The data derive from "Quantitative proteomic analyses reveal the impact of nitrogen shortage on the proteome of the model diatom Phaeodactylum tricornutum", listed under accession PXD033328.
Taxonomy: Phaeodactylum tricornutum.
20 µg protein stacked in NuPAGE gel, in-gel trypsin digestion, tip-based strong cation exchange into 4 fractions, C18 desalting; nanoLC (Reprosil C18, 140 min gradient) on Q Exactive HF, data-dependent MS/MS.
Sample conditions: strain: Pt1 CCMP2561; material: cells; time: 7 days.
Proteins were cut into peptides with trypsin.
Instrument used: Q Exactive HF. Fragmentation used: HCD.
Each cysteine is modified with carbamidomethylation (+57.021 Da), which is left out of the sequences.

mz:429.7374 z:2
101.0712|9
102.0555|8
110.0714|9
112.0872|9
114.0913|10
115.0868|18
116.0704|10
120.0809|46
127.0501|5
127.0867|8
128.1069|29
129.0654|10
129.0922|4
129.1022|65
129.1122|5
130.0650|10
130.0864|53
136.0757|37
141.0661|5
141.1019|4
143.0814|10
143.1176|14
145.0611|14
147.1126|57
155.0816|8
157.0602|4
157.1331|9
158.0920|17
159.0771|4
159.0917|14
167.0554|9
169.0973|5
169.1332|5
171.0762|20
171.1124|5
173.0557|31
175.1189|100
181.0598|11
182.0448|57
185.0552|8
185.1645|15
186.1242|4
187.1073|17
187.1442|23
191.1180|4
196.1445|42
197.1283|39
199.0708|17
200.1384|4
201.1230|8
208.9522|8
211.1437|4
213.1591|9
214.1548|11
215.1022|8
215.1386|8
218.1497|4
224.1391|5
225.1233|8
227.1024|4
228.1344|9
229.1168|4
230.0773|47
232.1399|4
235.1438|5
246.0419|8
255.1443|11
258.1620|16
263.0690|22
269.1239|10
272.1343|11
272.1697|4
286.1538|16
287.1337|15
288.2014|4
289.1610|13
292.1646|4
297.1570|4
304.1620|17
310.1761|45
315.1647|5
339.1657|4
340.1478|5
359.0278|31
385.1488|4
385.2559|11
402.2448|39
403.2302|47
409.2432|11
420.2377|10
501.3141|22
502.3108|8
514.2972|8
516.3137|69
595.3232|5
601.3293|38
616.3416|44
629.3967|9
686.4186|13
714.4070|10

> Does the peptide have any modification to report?
Nope.

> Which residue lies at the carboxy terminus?
R, that is, arginine.

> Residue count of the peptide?
It contains 8 residues.

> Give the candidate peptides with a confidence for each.
DGGLLVER
Probability correct: 99%

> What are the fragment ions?
* 102.0555 = E immonium
* 112.0872 = R-NH3 immonium
* 129.1122 = R immonium
* 145.0611 = a2
* 158.0920 = y1-NH3
* 173.0557 = b2
* 175.1189 = y1
* 228.1344 = internal GGL
* 230.0773 = b3
* 286.1538 = y2-H2O
* 287.1337 = y2-NH3
* 304.1620 = y2
* 403.2302 = y3
* 516.3137 = y4
* 629.3967 = y5
* 686.4186 = y6

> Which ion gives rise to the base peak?
m/z 175.1189 represents y1, namely the last residue (R), charge 1+.

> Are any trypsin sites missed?
Missed sites: 0.

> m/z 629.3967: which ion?
Peak m/z 629.3967 -> y5: the last 5 residues (LLVER), charge 1+.